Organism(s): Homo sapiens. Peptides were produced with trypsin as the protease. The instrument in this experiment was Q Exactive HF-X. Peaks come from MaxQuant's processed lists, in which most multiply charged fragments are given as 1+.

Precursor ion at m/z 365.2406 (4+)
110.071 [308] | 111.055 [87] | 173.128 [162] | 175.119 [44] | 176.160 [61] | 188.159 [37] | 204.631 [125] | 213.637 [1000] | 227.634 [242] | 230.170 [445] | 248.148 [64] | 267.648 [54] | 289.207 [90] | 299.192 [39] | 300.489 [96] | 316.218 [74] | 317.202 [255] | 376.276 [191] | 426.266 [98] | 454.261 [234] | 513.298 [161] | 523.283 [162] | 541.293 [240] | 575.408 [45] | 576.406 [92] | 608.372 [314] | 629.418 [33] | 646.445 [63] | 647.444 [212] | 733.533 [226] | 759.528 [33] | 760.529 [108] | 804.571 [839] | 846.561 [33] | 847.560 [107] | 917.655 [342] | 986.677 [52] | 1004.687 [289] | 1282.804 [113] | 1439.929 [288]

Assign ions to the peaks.
m/z 376.276: y1
m/z 733.533: y2
m/z 804.571: y3
m/z 917.655: y4
m/z 1004.687: y5
m/z 317.202: b1
m/z 454.261: b2
m/z 227.634: b2(2+)
m/z 541.293: b3
m/z 986.677: y5-H2O
m/z 523.283: b3-H2O
m/z 289.207: a1
m/z 426.266: a2
m/z 513.298: a3
m/z 629.418: int. SLAK(+229.16)
m/z 110.071: H immonium
m/z 230.170: tag ion

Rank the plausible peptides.
(+229.16)-SHSLAK(+229.16)K(+229.16)
How sure: 0.99
Runners-up: none

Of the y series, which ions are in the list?
y1, y2, y3, y4 and y5.

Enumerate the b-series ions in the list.
b1, b2 and b3.

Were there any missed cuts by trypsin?
Missed cleavages: 1; C-terminal to K6.

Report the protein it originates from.
Trifunctional enzyme subunit beta, mitochondrial (HADHB, P55084), residues 248 to 254.